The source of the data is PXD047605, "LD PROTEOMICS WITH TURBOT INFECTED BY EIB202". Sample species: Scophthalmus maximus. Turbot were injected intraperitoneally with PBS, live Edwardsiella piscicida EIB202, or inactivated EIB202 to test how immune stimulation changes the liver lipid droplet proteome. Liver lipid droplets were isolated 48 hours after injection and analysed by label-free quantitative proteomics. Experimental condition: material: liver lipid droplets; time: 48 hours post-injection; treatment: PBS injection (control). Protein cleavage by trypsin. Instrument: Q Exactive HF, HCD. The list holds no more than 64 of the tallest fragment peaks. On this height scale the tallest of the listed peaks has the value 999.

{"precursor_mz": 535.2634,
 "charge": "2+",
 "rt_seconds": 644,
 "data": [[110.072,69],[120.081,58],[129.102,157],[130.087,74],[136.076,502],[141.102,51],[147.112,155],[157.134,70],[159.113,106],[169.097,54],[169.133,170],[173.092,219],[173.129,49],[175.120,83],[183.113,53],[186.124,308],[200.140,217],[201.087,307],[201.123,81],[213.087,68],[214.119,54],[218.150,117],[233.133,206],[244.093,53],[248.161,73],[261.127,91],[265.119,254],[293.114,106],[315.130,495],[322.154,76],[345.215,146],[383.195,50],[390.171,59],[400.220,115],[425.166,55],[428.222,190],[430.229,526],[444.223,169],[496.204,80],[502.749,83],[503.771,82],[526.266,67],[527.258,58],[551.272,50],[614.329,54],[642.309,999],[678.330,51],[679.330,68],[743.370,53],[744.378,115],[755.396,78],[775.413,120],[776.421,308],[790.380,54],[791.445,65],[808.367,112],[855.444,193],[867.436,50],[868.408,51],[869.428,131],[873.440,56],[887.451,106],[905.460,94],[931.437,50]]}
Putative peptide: AENIPDPDAK
How sure: almost certain
PTMs: none
Calculated monoisotopic mass: 1068.5088 Da
Bonds covered: 6 of 9
Order not fixed by the main ion series: A1-E2, P5-D6, P7-D8
Peak assignments: 129.102 = y1-H2O; 130.087 = y1-NH3; 147.112 = y1; 173.092 = a2; 200.140 = y2-H2O; 201.087 = b2; 201.123 = y2-NH3; 218.150 = y2; 315.130 = b3; 425.166 = int PDPD; 430.229 = y4; 496.204 = int PDPDA; 642.309 = y6; 755.396 = y7; 869.428 = y8